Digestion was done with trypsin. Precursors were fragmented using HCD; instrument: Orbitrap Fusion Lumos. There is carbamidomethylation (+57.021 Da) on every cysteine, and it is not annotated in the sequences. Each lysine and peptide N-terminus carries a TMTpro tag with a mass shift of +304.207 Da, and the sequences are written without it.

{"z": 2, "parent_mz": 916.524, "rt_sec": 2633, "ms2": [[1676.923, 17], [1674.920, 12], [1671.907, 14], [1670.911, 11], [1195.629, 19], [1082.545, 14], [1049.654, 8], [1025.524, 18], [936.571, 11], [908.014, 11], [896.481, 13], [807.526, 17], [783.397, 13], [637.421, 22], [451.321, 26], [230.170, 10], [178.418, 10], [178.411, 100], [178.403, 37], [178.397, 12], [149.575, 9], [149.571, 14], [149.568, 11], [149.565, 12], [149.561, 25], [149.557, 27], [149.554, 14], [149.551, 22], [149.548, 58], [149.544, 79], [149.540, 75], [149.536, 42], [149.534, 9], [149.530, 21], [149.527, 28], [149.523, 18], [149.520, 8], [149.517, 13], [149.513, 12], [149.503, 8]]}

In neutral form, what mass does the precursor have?
A neutral mass of 1831.033 Da follows from (m/z − 1.00728) × 2.

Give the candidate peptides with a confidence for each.
1. SNYNLEGISVK | secure, 99%

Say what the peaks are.
y1 (451.321), y3 (637.421), b4 (783.397), y5 (807.526), b5 (896.481), parent-NH3++ (908.014), y6 (936.571), b6 (1025.524), y7 (1049.654), b7 (1082.545), b8 (1195.629)

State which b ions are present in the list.
b4, b5, b6, b7 and b8.

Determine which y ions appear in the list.
y1, y3, y5, y6 and y7.

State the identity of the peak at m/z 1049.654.
Assignment for m/z 1049.654: y7, i.e. the last 7 residues (LEGISVK), charge 1+.